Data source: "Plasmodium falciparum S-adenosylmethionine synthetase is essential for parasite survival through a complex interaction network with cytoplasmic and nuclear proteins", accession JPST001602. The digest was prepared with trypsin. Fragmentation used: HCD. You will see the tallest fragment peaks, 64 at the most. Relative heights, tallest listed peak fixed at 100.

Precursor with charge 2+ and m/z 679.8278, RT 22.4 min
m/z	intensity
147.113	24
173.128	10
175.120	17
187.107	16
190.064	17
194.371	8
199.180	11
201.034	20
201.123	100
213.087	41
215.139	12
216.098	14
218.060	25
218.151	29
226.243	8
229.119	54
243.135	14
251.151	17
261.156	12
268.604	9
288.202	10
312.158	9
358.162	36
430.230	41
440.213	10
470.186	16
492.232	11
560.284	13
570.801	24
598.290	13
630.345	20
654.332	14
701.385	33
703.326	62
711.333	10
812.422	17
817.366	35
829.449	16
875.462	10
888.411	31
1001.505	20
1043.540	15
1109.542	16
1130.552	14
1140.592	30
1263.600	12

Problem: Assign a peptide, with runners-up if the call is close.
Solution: DLELANPNEESK
Confidence in the match: very strong

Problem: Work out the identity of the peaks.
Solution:
y1 147.113
y4 492.232
y6 703.326
y7 817.366
y8 888.411
y9 1001.505
y10 1130.552
b2 229.119
b3 358.162
a2 201.123
internal-PNEE 470.186
Probably mixed in: GC[+57.0215]PDVQASLPDAK (2+, m/z 679.32): b2 218.060, y2 218.151, y4 430.230, y6 630.345, y7 701.385, y8 829.449, y10 1043.540, y11 1140.592